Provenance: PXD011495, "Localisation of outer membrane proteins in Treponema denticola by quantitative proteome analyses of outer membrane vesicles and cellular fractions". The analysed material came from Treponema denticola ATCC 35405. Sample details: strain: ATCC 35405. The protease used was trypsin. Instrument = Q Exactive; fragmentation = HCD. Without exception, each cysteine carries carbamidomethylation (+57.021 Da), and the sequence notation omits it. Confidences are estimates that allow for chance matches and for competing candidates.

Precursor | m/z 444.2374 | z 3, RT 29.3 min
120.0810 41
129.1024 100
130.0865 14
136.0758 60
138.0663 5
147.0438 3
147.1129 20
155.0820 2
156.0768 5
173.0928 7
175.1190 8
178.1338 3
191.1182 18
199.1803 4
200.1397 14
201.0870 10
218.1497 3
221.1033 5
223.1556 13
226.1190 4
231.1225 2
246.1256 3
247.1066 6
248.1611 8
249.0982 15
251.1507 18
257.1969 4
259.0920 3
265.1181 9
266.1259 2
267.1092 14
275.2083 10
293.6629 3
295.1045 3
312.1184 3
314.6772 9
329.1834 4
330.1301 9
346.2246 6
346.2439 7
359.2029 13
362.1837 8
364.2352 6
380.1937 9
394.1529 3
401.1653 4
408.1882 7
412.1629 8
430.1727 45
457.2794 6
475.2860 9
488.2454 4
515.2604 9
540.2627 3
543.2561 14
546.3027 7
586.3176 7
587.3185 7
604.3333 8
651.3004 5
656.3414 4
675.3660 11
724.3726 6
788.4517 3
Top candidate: YEHLIAEEAKK
P(correct): 99%
Competing matches: nothing close
Modifications: none | Calculated monoisotopic mass: 1329.6929 Da | Precursor mass error: -1.9 ppm | Bond coverage: 8 of 10 | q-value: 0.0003 | Organism: Treponema denticola | Neutral mass: 1329.690 Da | Order not fixed by the main ion series: Y1-H3
Fragment matches:
129.10,y1-H2O
130.09,y1-NH3
136.08,immonium Y
147.11,y1
257.20,y2-H2O
265.12,a2
275.21,y2
293.66,y5-H2O²⁺
312.12,int AEE-H2O
329.18,y6-H2O²⁺
330.13,int AEE
346.24,y3
362.18,int EHL-H2O
364.24,int HLI
380.19,int EHL
401.17,int AEEA
412.16,b3-H2O
430.17,b3
457.28,y4-H2O
475.29,y4
515.26,a4
543.26,b4
586.32,y5-H2O
604.33,y5
656.34,b5
675.37,y6
788.45,y7